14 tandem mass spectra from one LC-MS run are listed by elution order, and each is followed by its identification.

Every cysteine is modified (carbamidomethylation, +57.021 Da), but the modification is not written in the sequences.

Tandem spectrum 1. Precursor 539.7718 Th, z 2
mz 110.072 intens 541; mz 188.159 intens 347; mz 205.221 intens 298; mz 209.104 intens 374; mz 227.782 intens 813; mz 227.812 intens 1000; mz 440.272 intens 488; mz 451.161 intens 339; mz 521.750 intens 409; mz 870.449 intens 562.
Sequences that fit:
1. HAVTDDKHR - 90%
Precursor error: -2.3 ppm | Backbone bonds with an ion: 2 of 8
Assignments:
* 110.07 = imm(H)
* 209.10 = b2
* 440.27 = y3
* 870.45 = y7

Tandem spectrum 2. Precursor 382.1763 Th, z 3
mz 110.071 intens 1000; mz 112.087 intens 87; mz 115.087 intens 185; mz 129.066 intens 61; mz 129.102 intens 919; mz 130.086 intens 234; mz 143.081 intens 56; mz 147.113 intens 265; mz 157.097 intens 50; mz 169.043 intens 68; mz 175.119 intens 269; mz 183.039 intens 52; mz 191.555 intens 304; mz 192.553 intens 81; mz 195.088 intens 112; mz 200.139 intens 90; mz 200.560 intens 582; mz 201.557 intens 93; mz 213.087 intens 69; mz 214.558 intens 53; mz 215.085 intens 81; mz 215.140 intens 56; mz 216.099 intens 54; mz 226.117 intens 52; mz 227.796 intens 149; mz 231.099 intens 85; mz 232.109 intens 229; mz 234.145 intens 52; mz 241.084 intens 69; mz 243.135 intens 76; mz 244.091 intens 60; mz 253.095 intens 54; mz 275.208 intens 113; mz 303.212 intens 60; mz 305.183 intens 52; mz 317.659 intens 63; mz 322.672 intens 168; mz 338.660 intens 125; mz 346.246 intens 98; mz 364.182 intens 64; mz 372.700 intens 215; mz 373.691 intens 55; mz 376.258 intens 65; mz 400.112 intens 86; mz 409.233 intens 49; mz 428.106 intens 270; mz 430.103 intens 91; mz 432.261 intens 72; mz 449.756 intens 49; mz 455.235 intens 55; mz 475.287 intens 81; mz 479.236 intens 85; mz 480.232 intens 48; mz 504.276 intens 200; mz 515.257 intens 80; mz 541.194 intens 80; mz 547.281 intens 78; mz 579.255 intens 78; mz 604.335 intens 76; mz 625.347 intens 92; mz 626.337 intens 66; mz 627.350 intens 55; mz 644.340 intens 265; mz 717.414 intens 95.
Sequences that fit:
1. AANEDPDEKR - 90%
Precursor error: -7.5 ppm | Backbone bonds with an ion: 6 of 9
Assignments:
* 112.09 = imm(R-NH3)
* 115.09 = a2
* 143.08 = b2
* 175.12 = y1
* 303.21 = y2
* 322.67 = y5++
* 432.26 = y3
* 547.28 = y4
* 626.34 = y5-H2O
* 644.34 = y5

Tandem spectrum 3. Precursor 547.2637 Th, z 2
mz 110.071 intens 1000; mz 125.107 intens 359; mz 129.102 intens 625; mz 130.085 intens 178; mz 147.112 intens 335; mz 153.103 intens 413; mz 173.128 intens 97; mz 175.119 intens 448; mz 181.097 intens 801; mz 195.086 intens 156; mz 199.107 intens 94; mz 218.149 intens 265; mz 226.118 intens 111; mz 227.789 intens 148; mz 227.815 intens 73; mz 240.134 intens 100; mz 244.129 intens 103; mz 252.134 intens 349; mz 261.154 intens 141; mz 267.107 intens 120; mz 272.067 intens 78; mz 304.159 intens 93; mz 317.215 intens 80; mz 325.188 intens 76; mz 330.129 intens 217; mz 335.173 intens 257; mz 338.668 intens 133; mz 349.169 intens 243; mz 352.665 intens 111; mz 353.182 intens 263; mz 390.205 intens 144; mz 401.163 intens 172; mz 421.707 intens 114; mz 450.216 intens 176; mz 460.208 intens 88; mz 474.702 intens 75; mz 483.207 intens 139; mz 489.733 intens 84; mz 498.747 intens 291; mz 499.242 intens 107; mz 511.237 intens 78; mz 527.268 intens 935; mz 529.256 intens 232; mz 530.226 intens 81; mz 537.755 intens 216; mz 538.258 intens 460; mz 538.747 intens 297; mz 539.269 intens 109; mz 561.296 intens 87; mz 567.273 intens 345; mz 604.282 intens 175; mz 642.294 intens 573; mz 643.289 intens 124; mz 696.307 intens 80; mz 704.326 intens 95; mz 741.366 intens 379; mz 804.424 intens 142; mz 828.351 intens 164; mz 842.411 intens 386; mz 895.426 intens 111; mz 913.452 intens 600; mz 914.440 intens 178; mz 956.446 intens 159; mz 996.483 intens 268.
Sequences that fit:
1. HGICVHENK - 99%
Precursor error: -0.6 ppm | Backbone bonds with an ion: 6 of 8
Assignments:
* 110.07 = imm(H)
* 129.10 = y1-H2O
* 130.09 = y1-NH3
* 147.11 = y1
* 195.09 = b2
* 244.13 = y2-NH3
* 261.15 = y2
* 352.67 = b6++
* 390.21 = y3
* 450.22 = y7++
* 527.27 = y4
* 538.26 = p-H2O++
* 538.75 = p-NH3++
* 539.27 = a5
* 567.27 = b5
* 704.33 = b6
* 956.45 = y8

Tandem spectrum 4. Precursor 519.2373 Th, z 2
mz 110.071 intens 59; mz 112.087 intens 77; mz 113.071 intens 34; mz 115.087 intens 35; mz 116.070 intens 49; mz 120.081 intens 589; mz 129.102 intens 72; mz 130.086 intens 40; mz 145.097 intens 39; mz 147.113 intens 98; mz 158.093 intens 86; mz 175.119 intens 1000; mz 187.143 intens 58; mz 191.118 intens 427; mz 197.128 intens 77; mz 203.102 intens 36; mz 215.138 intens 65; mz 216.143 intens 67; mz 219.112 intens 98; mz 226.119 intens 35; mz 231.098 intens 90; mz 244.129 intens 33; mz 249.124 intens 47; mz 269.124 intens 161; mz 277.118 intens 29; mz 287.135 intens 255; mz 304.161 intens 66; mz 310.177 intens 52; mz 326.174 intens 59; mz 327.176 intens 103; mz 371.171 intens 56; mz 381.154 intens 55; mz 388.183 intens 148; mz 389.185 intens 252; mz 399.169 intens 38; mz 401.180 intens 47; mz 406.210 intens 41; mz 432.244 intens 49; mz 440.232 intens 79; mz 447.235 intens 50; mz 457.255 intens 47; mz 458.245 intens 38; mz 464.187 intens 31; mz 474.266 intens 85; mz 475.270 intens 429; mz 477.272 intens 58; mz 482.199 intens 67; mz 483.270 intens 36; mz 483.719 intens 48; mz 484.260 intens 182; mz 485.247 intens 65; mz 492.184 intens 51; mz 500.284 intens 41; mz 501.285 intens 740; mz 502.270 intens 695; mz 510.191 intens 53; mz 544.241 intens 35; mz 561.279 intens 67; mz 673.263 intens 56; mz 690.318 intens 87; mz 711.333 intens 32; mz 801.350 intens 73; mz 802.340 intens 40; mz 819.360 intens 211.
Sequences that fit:
1. AFEENHYK - 99%
Precursor error: -1.3 ppm | Backbone bonds with an ion: 7 of 7
Assignments:
* 110.07 = imm(H)
* 120.08 = imm(F)
* 129.10 = y1-H2O
* 130.09 = y1-NH3
* 147.11 = y1
* 191.12 = a2
* 219.11 = b2
* 310.18 = y2
* 381.15 = ENH internal
* 401.18 = y6-H2O++
* 447.24 = y3
* 483.72 = y7++
* 510.19 = EENH internal
* 561.28 = y4
* 690.32 = y5
* 801.35 = y6-H2O
* 802.34 = y6-NH3
* 819.36 = y6

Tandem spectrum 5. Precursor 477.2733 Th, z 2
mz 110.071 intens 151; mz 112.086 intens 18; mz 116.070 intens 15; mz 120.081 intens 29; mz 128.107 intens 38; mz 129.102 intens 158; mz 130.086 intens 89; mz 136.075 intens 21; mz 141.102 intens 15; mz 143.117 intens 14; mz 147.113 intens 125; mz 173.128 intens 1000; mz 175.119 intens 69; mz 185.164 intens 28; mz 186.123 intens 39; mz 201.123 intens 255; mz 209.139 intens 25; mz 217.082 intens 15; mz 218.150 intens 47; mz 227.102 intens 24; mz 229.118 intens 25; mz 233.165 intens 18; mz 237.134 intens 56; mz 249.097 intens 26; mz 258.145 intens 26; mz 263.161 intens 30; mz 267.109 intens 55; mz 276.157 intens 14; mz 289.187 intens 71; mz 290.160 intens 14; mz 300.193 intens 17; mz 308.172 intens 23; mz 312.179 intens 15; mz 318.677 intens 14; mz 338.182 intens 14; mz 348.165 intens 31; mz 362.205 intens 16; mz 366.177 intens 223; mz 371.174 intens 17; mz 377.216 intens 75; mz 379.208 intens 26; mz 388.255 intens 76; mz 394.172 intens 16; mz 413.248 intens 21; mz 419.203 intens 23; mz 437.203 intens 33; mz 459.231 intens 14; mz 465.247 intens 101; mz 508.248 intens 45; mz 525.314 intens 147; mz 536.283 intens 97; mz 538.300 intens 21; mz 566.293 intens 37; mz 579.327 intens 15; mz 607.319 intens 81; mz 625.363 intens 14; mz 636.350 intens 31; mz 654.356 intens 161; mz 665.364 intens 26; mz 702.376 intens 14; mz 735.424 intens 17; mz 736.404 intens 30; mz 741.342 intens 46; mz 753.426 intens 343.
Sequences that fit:
1. SIVEHVAAK - 99%
Precursor error: -2.2 ppm | Backbone bonds with an ion: 7 of 8
Assignments:
* 110.07 = imm(H)
* 129.10 = y1-H2O
* 130.09 = y1-NH3
* 147.11 = y1
* 173.13 = a2
* 201.12 = b2
* 209.14 = HV-CO internal
* 218.15 = y2
* 229.12 = VE internal
* 237.13 = HV internal
* 249.10 = EH-H2O internal
* 263.16 = y5++
* 267.11 = EH internal
* 289.19 = y3
* 300.19 = b3
* 308.17 = HVA internal
* 318.68 = y6-H2O++
* 348.17 = VEH-H2O internal
* 366.18 = VEH internal
* 377.22 = y7++
* 379.21 = HVAA internal
* 388.26 = y4
* 465.25 = VEHV internal
* 525.31 = y5
* 538.30 = a5
* 566.29 = b5
* 636.35 = y6-H2O
* 654.36 = y6
* 665.36 = b6
* 736.40 = b7
* 753.43 = y7

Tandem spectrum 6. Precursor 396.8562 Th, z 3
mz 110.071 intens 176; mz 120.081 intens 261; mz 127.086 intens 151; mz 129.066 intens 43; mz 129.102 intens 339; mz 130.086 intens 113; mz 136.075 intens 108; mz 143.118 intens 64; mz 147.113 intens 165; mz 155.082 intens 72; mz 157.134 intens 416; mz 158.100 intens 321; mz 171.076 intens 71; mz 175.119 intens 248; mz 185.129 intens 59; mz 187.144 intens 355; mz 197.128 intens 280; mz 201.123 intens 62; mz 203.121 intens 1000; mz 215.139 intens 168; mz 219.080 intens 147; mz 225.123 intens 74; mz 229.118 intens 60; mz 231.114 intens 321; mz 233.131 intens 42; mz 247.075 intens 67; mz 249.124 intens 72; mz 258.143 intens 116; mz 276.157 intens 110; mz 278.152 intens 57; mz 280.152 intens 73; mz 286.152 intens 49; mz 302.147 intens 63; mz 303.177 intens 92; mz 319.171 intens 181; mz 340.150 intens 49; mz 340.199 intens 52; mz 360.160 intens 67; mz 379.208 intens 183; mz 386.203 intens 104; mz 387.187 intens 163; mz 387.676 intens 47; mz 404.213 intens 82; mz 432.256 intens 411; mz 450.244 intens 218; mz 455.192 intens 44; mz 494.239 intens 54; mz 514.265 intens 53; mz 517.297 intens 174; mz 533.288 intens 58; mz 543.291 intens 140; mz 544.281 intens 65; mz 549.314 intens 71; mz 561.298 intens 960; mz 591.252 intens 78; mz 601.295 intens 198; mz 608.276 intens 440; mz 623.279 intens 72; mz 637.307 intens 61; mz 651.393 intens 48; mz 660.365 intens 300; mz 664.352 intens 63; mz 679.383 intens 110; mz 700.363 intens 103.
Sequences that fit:
1. ELDMVSTHEK - 90%
Precursor error: -2.1 ppm | Backbone bonds with an ion: 5 of 9
Assignments:
* 110.07 = imm(H)
* 129.10 = y1-H2O
* 130.09 = y1-NH3
* 147.11 = y1
* 215.14 = a2
* 225.12 = b2-H2O
* 249.12 = y4-NH3++
* 258.14 = y2-H2O
* 276.16 = y2
* 340.15 = b3-H2O
* 514.27 = y4
* 601.30 = y5
* 700.36 = y6

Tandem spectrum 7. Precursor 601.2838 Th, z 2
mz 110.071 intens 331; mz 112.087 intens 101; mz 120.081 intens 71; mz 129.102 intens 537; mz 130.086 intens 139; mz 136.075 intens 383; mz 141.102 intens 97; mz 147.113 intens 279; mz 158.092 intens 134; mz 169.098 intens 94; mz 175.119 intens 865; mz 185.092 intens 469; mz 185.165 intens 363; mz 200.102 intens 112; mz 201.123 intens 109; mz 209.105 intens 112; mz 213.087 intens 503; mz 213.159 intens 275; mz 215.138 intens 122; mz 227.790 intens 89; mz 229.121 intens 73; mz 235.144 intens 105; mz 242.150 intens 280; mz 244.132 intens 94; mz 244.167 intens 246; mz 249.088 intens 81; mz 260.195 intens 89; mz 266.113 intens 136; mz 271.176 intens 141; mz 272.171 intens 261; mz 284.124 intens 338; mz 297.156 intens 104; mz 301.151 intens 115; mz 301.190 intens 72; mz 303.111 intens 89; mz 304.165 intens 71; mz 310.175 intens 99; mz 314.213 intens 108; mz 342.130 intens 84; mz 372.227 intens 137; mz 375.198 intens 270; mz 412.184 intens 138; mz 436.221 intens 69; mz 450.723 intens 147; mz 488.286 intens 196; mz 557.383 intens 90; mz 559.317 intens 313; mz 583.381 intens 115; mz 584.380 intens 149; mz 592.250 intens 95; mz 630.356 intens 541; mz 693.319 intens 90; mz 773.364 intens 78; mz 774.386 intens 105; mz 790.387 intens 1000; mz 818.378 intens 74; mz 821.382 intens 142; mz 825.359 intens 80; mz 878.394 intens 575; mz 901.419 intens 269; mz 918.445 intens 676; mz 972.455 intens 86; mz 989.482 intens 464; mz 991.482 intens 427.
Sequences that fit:
1. DPAQCAAIAER - 99%
Precursor error: -2.2 ppm | Backbone bonds with an ion: 9 of 10
Assignments:
* 112.09 = imm(R-NH3)
* 141.10 = PA-CO internal
* 158.09 = y1-NH3
* 169.10 = PA internal
* 175.12 = y1
* 185.09 = a2
* 200.10 = AQ internal
* 213.09 = b2
* 266.11 = b3-H2O
* 284.12 = b3
* 297.16 = PAQ internal
* 303.11 = CAA internal
* 304.17 = y2
* 375.20 = y3
* 412.18 = b4
* 450.72 = y8-H2O++
* 488.29 = y4
* 559.32 = y5
* 630.36 = y6
* 773.36 = y7-NH3
* 790.39 = y7
* 901.42 = y8-NH3
* 918.45 = y8
* 972.46 = y9-NH3
* 989.48 = y9

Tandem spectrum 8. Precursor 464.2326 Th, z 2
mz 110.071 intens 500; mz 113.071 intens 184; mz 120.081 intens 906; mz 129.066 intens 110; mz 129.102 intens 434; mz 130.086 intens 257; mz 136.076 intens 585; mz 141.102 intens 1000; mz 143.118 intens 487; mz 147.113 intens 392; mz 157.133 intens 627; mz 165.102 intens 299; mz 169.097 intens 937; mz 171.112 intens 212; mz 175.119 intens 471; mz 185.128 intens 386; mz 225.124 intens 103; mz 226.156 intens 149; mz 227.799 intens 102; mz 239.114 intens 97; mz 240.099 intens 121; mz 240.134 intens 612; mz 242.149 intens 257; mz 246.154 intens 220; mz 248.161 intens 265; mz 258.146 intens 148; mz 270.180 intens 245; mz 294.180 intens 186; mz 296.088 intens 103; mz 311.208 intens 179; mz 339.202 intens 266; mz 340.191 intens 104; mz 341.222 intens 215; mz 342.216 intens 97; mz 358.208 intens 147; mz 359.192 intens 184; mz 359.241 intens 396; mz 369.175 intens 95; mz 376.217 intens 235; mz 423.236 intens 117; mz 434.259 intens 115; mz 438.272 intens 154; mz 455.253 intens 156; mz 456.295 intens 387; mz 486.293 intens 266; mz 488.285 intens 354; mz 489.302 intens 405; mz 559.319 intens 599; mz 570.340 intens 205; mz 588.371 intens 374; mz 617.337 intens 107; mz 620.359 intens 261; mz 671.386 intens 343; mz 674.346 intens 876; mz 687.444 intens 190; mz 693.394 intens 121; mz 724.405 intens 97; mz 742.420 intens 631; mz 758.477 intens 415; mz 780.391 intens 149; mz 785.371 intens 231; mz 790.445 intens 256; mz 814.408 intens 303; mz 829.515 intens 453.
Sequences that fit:
1. FCSVSSIK - 90%
Precursor error: -2.7 ppm | Backbone bonds with an ion: 4 of 7
Assignments:
* 120.08 = imm(F)
* 129.10 = y1-H2O
* 130.09 = y1-NH3
* 147.11 = y1
* 434.26 = y4
* 620.36 = y6
* 780.39 = y7

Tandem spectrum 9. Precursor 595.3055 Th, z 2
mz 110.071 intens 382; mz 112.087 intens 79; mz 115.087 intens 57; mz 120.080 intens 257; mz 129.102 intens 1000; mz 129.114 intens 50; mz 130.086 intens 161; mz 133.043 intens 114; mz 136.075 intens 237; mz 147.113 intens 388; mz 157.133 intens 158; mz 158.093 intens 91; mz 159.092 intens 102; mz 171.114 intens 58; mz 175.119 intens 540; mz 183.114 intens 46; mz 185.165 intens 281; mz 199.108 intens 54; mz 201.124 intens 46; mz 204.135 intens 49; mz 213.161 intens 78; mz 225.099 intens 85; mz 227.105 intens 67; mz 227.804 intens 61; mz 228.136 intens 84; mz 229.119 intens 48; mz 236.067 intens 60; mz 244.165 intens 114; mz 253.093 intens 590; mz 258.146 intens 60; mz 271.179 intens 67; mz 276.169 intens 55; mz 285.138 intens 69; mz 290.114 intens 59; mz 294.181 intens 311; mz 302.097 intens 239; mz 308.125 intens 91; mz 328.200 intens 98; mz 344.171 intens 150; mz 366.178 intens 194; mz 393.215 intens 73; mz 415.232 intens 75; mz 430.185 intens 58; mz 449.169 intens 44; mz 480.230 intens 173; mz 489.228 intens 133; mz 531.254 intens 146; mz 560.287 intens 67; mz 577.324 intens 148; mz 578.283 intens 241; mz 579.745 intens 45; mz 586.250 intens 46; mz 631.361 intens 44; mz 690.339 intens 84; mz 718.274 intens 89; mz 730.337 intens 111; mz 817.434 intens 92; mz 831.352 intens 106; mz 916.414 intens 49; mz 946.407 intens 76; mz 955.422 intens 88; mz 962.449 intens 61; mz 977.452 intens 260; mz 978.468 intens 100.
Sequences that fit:
1. LVCGEHSFIK - 90%
Precursor error: +0.3 ppm | Backbone bonds with an ion: 4 of 9
Assignments:
* 110.07 = imm(H)
* 120.08 = imm(F)
* 129.10 = y1-H2O
* 130.09 = y1-NH3
* 133.04 = imm(C(cam))
* 147.11 = y1
* 185.17 = a2
* 213.16 = b2
* 480.23 = y8-H2O++
* 489.23 = y8++
* 631.36 = y5
* 817.43 = y7
* 977.45 = y8

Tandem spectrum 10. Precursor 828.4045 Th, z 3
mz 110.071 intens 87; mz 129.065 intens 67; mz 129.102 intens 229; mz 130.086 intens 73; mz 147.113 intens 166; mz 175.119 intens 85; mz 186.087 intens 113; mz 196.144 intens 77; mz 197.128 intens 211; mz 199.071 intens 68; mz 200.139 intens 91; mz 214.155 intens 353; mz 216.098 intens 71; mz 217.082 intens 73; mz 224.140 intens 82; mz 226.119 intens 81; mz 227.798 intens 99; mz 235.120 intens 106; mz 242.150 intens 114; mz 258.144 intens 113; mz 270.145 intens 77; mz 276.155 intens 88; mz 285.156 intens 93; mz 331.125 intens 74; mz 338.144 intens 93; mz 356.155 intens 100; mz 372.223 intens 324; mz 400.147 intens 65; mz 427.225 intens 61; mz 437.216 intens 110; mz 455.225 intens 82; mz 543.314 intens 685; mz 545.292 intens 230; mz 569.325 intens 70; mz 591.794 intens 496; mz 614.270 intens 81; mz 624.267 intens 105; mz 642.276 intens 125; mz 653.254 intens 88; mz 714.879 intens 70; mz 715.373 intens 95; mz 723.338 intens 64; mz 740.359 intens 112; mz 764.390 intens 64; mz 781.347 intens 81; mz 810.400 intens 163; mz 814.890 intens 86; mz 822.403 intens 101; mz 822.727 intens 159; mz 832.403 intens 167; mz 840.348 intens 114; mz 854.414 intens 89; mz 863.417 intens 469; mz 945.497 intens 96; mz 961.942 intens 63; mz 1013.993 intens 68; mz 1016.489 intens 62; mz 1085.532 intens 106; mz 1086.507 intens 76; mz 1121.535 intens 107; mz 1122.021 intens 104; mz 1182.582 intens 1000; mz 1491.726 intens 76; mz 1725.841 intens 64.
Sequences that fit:
1. QLSENSVPHSSEDKLSSDPAVEK - 90%
Precursor error: +3.8 ppm | Backbone bonds with an ion: 9 of 22
Assignments:
* 110.07 = imm(H)
* 129.10 = y1-H2O
* 130.09 = y1-NH3
* 147.11 = y1
* 214.16 = a2
* 224.14 = b2-H2O
* 242.15 = b2
* 258.14 = y2-H2O
* 276.16 = y2
* 331.13 = SEN internal
* 543.31 = y5
* 642.28 = b6-NH3
* 653.25 = PHSSED internal
* 740.36 = b7-H2O
* 814.89 = y15++
* 822.40 = p-H2O+++
* 822.73 = p-NH3+++
* 832.40 = y8
* 854.41 = y16-H2O++
* 863.42 = y16++
* 945.50 = y9
* 961.94 = b18-H2O++
* 1121.54 = y21++
* 1491.73 = y14
* 1725.84 = y16

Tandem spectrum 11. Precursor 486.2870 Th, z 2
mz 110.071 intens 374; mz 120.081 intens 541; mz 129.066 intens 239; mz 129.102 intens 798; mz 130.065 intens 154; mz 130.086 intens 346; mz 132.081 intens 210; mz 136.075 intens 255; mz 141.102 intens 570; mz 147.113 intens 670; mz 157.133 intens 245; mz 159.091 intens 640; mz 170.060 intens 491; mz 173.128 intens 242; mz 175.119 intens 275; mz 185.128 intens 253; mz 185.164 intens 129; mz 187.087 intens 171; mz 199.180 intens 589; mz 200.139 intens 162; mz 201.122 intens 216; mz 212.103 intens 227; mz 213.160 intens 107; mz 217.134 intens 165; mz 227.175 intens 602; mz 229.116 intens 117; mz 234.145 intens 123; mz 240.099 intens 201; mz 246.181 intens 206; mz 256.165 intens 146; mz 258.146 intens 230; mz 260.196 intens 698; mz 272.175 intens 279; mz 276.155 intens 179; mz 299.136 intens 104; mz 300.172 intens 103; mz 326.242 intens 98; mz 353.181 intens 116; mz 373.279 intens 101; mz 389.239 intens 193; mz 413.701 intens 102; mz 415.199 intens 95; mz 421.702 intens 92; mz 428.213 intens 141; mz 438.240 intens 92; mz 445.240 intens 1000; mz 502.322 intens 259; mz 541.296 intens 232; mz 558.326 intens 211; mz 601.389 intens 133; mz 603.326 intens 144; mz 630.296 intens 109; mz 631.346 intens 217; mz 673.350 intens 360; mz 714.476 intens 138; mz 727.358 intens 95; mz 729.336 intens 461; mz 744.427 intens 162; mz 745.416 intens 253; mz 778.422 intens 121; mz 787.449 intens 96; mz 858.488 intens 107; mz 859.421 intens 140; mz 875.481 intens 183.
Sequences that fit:
1. LAALAAWQK - 99%
Precursor error: -0.6 ppm | Backbone bonds with an ion: 5 of 8
Assignments:
* 129.10 = y1-H2O
* 130.09 = y1-NH3
* 147.11 = y1
* 157.13 = a2
* 159.09 = imm(W)
* 185.13 = b2
* 256.17 = b3
* 258.15 = y2-NH3
* 603.33 = y5
* 787.45 = y7
* 858.49 = y8

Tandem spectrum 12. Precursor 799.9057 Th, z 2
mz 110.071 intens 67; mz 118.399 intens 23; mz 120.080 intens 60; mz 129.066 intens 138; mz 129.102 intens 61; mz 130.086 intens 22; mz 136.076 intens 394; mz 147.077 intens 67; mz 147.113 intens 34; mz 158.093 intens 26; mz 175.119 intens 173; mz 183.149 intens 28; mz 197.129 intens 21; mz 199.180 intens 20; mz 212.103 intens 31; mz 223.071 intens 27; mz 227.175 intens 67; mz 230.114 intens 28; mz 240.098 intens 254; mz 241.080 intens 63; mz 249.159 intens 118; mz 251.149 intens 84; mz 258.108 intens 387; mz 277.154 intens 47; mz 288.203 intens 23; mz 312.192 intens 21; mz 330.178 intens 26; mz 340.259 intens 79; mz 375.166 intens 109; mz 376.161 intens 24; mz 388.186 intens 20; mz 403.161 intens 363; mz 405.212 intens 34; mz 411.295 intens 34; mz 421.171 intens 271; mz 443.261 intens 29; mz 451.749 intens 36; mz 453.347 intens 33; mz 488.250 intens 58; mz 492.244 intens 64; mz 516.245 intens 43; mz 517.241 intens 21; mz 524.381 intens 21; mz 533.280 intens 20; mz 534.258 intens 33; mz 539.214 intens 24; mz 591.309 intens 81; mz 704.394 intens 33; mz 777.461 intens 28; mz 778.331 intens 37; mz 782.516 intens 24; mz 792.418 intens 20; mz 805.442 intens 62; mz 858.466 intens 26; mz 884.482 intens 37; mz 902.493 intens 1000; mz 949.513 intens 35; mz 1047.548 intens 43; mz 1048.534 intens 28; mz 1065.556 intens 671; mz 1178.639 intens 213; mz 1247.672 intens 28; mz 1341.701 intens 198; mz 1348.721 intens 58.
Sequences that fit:
1. EQYIYPTIVSTER - 99%
Precursor error: -1.2 ppm | Backbone bonds with an ion: 10 of 12
Assignments:
* 136.08 = imm(Y)
* 158.09 = y1-NH3
* 175.12 = y1
* 230.11 = a2
* 240.10 = b2-H2O
* 241.08 = b2-NH3
* 249.16 = YI-CO internal
* 258.11 = b2
* 277.15 = YI internal
* 312.19 = PTI internal
* 388.19 = y3-NH3
* 403.16 = b3-H2O
* 405.21 = y3
* 421.17 = b3
* 451.75 = y8++
* 492.24 = y4
* 516.25 = b4-H2O
* 533.28 = y9++
* 534.26 = b4
* 591.31 = y5
* 704.39 = y6
* 805.44 = y7
* 884.48 = y8-H2O
* 902.49 = y8
* 1047.55 = y9-H2O
* 1048.53 = y9-NH3
* 1065.56 = y9
* 1178.64 = y10
* 1341.70 = y11

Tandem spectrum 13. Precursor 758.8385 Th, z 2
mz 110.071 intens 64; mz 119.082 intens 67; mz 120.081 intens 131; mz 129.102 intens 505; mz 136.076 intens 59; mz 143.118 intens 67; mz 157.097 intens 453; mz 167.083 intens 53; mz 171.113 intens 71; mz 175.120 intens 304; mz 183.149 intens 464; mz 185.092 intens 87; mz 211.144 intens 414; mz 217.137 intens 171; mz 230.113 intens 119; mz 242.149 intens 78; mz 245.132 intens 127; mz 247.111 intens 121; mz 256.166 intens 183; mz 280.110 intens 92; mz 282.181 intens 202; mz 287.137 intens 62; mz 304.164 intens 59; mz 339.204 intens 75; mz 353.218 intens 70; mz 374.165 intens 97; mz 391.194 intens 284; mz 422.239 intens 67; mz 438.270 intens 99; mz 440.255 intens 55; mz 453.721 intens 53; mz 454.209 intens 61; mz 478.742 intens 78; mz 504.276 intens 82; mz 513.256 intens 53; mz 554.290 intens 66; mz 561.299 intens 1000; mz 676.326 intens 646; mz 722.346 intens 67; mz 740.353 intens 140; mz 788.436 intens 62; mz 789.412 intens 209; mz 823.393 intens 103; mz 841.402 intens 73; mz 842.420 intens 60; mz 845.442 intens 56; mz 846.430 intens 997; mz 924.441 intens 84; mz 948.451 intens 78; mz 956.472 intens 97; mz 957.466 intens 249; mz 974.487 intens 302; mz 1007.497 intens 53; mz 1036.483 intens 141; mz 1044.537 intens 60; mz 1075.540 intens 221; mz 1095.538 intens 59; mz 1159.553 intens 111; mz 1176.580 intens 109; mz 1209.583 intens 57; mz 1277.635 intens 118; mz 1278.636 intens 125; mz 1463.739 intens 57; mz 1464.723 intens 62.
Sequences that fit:
1. CFNFCATIEQAR - 90%
Precursor error: +1.7 ppm | Backbone bonds with an ion: 4 of 11
Assignments:
* 120.08 = imm(F)
* 175.12 = y1
* 788.44 = y7
* 1095.54 = y9
* 1209.58 = y10

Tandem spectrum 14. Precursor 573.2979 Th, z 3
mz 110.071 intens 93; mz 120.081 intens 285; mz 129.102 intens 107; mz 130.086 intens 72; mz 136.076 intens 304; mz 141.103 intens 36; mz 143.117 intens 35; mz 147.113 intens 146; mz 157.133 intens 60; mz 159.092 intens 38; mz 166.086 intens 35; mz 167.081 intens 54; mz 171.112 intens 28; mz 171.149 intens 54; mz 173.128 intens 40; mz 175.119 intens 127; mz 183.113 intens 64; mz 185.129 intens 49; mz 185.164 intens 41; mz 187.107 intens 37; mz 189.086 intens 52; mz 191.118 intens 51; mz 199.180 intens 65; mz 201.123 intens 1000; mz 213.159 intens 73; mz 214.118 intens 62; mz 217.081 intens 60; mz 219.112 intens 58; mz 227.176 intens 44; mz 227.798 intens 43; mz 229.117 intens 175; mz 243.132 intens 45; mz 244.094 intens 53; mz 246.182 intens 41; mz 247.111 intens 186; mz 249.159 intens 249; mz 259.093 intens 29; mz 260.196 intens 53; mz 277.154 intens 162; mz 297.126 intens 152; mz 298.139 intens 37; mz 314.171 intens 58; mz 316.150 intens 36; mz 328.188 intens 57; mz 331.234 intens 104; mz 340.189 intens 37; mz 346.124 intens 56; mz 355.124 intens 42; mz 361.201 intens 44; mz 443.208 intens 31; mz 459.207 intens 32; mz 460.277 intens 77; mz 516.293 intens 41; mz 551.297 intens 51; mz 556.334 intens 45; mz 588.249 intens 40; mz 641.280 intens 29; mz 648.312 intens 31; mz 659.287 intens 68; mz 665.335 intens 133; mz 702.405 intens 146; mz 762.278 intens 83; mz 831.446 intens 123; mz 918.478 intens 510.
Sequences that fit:
1. IPELLADDSVNFQTR - 90%
Precursor error: +2.1 ppm | Backbone bonds with an ion: 4 of 14
Assignments:
* 120.08 = imm(F)
* 175.12 = y1
* 340.19 = b3
* 551.30 = y4
* 648.31 = y5-NH3
* 665.34 = y5

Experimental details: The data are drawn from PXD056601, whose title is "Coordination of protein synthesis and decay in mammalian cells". The sample derives from Mus musculus. The study asks how changes in global protein synthesis rates alter protein degradation and dilution rates in mammalian cells. It combines live-cell imaging and modelling with label-free proteomics of mouse fibroblasts (NIH/3T3) and mouse embryonic stem cells (CGR8) treated with cycloheximide or DMSO vehicle. Peptides were generated by digestion with trypsin. Instrument = Orbitrap Exploris 480; fragmentation = HCD.